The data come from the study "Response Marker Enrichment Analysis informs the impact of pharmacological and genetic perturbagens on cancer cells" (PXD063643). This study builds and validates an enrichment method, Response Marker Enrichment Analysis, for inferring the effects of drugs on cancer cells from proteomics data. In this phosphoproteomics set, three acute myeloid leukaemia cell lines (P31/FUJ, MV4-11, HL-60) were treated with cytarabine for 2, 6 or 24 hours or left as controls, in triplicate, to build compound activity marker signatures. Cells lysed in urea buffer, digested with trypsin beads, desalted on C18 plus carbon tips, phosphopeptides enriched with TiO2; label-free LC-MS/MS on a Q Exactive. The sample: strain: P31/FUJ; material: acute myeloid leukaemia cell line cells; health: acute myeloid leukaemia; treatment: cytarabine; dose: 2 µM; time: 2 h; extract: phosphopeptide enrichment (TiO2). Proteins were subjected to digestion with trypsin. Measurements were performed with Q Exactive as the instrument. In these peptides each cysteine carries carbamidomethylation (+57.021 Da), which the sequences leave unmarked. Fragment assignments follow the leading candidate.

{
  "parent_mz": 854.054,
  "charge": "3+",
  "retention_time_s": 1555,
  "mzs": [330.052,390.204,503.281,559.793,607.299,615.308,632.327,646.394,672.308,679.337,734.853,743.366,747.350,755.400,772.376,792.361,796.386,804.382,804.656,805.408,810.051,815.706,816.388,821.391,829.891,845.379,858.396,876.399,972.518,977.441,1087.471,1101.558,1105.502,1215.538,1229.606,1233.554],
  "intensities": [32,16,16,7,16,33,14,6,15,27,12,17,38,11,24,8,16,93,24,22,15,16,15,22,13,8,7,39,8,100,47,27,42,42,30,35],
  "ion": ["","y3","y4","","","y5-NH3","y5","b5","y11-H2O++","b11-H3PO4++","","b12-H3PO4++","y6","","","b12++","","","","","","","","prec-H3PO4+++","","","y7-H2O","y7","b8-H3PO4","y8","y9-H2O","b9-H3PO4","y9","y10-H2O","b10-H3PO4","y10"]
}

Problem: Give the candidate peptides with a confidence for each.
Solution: KIEKFQS(ph)EEQQQTEDELQDK (99%)

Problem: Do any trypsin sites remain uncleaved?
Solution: 2 found, after K1 and K4.

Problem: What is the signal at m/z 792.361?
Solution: m/z 792.361 represents b12++, namely the first 12 residues (KIEKFQSEEQQQ), charge 2+.

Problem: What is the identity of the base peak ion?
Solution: That peak, m/z 977.441, is y8: the last 8 residues (TEDELQDK), charge 1+.

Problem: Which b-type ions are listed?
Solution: b5 and b12.